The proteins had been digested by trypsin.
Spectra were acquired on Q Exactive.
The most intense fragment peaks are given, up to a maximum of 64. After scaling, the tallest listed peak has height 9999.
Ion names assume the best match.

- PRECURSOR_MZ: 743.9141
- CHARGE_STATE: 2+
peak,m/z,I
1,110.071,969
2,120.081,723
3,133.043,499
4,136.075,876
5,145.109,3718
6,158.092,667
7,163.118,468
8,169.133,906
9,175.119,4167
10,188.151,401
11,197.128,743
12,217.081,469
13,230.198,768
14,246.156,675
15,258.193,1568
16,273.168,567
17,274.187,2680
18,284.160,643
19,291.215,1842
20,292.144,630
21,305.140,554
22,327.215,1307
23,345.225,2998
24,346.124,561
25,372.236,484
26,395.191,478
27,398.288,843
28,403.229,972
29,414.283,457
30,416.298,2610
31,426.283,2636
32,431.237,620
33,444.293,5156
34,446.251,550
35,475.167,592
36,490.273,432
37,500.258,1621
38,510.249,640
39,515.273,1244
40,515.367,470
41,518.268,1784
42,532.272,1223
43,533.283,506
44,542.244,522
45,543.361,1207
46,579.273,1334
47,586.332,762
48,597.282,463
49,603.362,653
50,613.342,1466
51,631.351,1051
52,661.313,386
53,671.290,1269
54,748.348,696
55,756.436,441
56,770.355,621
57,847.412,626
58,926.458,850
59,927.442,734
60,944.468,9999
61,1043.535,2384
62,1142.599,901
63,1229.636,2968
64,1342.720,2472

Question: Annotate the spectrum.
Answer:
145.11  whole tag
158.09  y1-NH3
169.13  int. VP-CO
175.12  y1
197.13  int. VP
217.08  int. SE
230.20  a1
258.19  b1
274.19  y2
284.16  int. PVS
327.22  b2-H2O
345.23  b2
346.12  int. SEE
403.23  y3
416.30  a3
426.28  b3-H2O
444.29  b3
475.17  int. SEEE
515.37  a4
532.27  y4
542.24  int. PVSEE
543.36  b4
661.31  y5
671.29  int. PVSEEE
748.35  y6
847.41  y7
926.46  y8-H2O
927.44  y8-NH3
944.47  y8
1043.54  y9
1142.60  y10
1229.64  y11

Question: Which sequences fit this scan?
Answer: [+144.1021]-LSVVPVSEEEVR
P(correct): 0.99

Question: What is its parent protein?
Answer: Phenylethanolamine N-methyltransferase (Pnmt, P40935), residues 240 to 251.

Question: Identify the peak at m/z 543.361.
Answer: What appears at m/z 543.361 is b4, namely the first 4 residues (LSVV), charge 1+.